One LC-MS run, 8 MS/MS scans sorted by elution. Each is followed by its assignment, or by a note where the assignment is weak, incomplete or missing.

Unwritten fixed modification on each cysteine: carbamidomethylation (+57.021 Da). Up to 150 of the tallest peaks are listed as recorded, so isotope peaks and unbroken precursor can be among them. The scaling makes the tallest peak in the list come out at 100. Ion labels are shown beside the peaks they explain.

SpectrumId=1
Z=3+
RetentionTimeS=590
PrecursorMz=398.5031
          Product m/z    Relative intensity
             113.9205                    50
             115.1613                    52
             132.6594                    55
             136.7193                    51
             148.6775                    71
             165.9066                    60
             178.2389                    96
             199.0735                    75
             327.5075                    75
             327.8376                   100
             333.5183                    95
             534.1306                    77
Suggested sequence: none found

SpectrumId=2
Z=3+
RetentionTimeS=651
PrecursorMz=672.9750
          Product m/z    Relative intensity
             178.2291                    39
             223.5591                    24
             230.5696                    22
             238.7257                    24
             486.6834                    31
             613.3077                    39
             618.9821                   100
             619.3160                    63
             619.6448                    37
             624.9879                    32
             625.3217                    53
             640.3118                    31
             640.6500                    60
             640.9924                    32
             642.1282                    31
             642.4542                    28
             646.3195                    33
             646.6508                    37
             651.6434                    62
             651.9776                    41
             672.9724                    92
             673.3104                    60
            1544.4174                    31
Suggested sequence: none found

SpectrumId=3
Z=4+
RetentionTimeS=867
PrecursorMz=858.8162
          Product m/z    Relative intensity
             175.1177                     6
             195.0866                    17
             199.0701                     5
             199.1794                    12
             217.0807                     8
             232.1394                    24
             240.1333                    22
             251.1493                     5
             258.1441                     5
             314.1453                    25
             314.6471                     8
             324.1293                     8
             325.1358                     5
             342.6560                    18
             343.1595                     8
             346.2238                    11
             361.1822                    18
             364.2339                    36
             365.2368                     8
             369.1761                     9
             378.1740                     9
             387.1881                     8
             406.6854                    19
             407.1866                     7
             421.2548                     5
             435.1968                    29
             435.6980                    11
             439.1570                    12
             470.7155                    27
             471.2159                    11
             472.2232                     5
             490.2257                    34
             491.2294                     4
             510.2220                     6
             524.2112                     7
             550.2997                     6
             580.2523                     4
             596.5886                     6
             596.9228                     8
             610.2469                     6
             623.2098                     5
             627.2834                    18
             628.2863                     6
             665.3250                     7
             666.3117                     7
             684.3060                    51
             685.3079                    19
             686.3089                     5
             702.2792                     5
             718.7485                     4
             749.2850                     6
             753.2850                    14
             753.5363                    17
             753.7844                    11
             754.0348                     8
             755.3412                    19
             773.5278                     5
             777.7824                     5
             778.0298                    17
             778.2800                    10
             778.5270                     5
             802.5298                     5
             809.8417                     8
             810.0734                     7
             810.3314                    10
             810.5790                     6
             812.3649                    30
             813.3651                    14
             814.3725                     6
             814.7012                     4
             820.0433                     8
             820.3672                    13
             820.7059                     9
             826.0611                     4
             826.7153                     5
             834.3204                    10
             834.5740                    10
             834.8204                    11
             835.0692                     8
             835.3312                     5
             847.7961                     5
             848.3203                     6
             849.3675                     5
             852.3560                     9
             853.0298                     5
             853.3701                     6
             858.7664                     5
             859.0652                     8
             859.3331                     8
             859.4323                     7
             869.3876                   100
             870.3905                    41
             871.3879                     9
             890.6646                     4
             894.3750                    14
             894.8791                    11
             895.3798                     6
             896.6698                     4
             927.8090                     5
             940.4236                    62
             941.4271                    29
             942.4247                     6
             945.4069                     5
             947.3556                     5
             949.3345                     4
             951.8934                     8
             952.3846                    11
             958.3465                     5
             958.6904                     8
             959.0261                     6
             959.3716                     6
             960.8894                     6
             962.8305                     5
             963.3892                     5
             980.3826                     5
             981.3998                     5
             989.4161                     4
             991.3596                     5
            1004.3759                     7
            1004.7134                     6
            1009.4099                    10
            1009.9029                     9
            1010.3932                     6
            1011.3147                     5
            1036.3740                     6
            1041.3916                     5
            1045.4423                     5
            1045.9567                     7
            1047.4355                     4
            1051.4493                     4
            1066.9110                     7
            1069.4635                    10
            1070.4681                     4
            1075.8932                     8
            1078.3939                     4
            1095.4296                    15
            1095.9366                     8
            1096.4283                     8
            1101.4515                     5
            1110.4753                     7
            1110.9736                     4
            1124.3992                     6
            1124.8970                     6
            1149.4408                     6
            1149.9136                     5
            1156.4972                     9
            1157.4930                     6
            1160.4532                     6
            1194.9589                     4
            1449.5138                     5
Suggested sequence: no confident match

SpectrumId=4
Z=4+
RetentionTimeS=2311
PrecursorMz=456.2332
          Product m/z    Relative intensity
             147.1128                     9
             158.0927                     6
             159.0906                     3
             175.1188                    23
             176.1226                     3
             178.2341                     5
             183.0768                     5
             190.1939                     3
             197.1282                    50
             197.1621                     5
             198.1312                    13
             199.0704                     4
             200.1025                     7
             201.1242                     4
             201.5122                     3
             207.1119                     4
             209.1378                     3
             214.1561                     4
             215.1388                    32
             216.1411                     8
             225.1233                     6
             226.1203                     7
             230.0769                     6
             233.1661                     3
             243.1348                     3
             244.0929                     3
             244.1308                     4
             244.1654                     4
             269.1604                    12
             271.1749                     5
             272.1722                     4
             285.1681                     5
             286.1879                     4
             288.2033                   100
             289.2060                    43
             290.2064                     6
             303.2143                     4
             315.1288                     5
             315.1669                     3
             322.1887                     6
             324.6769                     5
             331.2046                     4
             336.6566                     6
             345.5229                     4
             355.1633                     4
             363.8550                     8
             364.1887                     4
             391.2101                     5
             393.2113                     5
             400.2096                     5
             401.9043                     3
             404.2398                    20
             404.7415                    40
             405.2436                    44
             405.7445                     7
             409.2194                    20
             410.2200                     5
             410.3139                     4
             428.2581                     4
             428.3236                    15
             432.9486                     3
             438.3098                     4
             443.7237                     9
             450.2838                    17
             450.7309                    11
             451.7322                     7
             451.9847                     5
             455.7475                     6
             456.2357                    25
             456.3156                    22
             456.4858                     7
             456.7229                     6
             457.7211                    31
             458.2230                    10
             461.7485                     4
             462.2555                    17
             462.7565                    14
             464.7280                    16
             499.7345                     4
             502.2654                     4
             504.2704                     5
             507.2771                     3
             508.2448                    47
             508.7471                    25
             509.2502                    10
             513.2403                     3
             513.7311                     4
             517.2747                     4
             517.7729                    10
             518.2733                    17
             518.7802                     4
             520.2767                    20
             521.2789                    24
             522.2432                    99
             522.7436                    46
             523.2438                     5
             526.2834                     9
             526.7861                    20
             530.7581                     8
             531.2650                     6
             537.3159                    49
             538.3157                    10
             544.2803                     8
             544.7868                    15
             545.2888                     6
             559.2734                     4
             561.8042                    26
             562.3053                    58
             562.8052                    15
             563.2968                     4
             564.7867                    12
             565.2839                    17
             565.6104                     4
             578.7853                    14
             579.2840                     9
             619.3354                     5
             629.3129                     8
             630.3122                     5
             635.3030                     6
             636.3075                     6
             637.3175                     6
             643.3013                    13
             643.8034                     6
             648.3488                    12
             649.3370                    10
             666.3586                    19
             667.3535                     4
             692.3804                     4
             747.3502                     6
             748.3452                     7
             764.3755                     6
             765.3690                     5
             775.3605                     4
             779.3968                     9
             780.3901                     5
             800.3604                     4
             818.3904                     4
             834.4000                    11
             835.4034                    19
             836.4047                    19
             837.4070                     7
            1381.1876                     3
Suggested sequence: unidentified

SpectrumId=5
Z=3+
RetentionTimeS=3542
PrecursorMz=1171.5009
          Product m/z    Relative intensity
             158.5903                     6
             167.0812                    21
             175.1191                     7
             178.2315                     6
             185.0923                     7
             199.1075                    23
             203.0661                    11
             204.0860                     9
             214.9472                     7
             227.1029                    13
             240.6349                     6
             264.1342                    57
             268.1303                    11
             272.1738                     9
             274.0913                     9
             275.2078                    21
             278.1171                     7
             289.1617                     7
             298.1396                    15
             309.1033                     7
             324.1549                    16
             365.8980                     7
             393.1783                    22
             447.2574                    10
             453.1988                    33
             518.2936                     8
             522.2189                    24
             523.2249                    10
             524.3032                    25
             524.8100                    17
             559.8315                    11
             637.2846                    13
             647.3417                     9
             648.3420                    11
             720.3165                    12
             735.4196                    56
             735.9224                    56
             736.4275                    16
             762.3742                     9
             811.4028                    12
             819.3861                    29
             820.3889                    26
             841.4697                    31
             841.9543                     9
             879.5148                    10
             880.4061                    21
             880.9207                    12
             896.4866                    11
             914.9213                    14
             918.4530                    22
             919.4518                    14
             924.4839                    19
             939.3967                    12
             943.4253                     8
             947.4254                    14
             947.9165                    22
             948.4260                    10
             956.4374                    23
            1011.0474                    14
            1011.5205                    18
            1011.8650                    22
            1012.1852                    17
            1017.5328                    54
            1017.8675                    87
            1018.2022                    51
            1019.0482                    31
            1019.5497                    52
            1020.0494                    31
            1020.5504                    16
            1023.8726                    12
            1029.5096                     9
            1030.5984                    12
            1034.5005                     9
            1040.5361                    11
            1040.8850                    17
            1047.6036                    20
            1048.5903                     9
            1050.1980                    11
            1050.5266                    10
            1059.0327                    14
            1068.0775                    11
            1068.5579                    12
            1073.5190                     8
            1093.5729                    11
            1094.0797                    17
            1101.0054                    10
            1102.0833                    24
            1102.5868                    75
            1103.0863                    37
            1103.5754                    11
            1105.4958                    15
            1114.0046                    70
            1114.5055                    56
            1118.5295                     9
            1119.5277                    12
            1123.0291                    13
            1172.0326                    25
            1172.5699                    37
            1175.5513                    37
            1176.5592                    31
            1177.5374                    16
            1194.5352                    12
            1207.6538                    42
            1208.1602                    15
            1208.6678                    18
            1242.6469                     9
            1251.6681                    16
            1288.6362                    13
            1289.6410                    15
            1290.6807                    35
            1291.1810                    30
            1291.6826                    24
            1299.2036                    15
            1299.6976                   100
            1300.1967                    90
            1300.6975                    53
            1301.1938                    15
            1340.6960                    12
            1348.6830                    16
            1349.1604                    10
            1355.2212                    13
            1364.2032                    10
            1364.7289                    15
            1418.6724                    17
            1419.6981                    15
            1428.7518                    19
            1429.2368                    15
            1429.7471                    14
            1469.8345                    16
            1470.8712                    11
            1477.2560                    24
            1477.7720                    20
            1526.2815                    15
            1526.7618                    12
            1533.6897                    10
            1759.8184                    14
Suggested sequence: no confident match

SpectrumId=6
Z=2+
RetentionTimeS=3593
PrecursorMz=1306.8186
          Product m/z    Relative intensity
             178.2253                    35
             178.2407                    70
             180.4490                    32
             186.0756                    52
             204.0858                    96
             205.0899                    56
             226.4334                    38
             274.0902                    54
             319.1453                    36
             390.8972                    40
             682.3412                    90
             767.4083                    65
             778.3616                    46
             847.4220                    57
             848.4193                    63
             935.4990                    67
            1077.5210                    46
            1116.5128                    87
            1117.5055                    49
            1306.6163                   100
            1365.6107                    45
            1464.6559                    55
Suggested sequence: no peptide assigned

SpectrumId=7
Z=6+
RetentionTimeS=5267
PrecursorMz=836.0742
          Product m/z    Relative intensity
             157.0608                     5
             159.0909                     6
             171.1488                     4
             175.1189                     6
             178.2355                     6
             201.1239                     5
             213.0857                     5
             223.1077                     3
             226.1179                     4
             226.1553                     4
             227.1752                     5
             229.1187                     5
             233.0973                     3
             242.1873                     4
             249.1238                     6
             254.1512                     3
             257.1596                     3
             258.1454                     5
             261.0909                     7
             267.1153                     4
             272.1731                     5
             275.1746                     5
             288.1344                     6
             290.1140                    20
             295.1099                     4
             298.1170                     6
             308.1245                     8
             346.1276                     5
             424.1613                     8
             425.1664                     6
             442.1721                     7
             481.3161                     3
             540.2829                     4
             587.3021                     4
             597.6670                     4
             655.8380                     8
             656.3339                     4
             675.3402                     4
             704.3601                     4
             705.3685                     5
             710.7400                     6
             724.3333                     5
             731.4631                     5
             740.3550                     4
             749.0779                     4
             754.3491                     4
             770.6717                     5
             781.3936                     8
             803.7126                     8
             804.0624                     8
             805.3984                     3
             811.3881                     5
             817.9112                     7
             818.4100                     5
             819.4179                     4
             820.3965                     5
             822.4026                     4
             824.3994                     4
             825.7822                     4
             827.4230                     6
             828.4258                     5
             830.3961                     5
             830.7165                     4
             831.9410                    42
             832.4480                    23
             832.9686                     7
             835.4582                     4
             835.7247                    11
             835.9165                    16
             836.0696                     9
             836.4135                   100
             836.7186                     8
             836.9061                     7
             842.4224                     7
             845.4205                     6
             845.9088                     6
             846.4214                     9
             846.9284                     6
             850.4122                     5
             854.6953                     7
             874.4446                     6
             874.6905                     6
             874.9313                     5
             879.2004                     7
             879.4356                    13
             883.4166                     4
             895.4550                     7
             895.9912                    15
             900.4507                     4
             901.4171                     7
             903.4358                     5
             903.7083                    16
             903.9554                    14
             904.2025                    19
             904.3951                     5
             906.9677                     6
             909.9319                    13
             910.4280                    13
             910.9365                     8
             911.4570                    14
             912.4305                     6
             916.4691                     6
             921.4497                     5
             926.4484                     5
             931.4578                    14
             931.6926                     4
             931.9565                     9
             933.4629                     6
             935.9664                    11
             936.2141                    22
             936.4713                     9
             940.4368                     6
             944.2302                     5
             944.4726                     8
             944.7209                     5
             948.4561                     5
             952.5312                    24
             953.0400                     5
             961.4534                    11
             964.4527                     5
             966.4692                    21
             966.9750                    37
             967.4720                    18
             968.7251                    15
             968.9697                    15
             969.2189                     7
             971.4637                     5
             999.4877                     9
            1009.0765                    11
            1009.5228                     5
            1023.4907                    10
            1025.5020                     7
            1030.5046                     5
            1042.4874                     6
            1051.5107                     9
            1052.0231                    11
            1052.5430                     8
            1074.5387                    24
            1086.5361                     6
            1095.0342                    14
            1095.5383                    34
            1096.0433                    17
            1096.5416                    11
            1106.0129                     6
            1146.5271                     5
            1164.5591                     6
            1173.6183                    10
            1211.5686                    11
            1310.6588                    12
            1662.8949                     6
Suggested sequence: no reliable match

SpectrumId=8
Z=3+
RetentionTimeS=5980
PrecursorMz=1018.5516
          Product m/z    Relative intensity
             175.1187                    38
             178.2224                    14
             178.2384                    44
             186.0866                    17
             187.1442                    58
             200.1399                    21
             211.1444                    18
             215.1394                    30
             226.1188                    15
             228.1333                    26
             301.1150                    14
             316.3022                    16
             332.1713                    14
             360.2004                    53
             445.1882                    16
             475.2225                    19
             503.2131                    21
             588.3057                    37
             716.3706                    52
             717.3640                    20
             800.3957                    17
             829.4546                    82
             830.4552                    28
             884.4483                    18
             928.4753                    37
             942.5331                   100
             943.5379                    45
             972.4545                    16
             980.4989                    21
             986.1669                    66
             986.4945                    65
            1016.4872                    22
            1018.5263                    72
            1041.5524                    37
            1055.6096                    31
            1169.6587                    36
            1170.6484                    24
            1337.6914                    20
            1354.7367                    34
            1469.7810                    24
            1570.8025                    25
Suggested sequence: no confident match

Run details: The specimen is from Mus musculus. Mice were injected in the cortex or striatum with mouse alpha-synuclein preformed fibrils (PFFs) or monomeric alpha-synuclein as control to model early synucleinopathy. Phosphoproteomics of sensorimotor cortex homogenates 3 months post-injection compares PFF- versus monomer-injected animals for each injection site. Experimental condition: strain: C57; material: sensorimotor cortex homogenate; treatment: alpha-synuclein preformed fibrils; time: 3 months post-injection; extract: phosphopeptide enrichment (PolyMAC). Digestion: trypsin. Which instrument and fragmentation? Orbitrap Fusion Lumos and HCD.